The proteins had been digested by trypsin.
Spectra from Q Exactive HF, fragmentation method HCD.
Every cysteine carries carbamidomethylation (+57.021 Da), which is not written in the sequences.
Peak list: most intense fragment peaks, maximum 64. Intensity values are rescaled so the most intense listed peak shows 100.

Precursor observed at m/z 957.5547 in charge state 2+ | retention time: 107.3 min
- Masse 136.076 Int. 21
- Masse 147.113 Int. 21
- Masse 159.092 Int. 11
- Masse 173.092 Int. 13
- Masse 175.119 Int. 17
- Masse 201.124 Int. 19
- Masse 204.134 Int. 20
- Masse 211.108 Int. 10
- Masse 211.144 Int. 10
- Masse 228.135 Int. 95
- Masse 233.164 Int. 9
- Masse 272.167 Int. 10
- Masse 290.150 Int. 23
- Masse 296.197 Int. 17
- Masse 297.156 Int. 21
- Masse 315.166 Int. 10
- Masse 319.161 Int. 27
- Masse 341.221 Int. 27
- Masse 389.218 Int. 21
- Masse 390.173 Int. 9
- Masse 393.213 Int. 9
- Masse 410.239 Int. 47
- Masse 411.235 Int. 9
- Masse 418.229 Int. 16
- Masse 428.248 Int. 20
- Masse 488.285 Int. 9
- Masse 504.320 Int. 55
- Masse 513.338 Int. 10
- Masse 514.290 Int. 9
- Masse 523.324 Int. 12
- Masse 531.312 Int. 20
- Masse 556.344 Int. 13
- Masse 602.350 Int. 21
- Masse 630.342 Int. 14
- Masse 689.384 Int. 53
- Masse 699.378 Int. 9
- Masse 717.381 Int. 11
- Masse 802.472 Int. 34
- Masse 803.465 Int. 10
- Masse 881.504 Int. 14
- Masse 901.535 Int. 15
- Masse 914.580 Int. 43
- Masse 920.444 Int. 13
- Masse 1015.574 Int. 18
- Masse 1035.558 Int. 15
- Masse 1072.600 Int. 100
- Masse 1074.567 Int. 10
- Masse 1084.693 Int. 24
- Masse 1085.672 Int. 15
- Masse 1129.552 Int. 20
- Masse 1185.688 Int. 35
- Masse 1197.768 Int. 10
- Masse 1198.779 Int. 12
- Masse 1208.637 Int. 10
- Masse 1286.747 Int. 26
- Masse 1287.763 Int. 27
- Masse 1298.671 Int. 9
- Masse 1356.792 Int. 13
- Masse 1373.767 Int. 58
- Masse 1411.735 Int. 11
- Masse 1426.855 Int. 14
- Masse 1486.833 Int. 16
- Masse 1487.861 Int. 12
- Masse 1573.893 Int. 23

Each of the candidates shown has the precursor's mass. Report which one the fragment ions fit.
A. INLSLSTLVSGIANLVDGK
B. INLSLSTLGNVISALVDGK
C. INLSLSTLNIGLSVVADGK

Best fit: B

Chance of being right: 99%
Peak identities:
y1	147.113
int(LS)	201.124
y2	204.134
b2-NH3	211.108
b2	228.135
int(NLS-H2O)	297.156
int(NLS)	315.166
y3	319.161
b3	341.221
b4-H2O	410.239
y4	418.229
b4	428.248
y5-NH3	514.290
b5-H2O	523.324
y5	531.312
y6	602.350
y7	689.384
y8	802.472
b9-H2O	881.504
y9	901.535
y10	1015.574
y11	1072.600
y12	1185.688
y13	1286.747
y14	1373.767
y15	1486.833
y16	1573.893